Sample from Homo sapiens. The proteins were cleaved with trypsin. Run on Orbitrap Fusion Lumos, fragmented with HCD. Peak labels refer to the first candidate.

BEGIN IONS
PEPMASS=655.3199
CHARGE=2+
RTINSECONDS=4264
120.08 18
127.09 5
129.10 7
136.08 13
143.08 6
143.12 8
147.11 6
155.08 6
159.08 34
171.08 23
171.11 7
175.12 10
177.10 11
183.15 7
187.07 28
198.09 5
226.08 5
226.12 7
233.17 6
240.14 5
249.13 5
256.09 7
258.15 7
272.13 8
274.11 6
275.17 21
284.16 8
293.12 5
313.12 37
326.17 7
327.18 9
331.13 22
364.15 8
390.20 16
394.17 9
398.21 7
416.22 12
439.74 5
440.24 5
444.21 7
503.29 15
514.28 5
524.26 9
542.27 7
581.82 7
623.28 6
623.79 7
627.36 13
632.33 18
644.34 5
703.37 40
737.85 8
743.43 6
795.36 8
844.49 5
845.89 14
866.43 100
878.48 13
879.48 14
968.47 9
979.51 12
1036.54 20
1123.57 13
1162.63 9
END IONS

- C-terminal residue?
  It is lysine (K).

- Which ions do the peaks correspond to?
  147.11 [y1 +K], 275.17 [y3 +GA], 390.20 [y4 +D], 503.29 [y5 +I], 632.33 [y6 +E], 703.37 [y7 +A], 866.43 [y8 +Y], 979.51 [y9 +I], 1036.54 [y10 +G], 1123.57 [y11 +S], 187.07 [b2 +N(deam)A], 274.11 [b3 +S], 331.13 [b4 +G], 444.21 [b5 +I], 129.10 [y1-H2O], 258.15 [y3-NH3], 256.09 [b3-H2O], 313.12 [b4-H2O], 159.08 [a2], 416.22 [a5], 143.12 [int(GI-CO)], 171.11 [int(GI)], 364.15 [int(YAE)], 136.08 [imm(Y)]

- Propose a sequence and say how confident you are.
  N(deam)ASGIYAEIDGAK
Reliability: secure
Other contenders: nothing close

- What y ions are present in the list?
  y1, y3, y4, y5, y6, y7, y8, y9, y10 and y11.

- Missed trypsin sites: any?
  None were missed.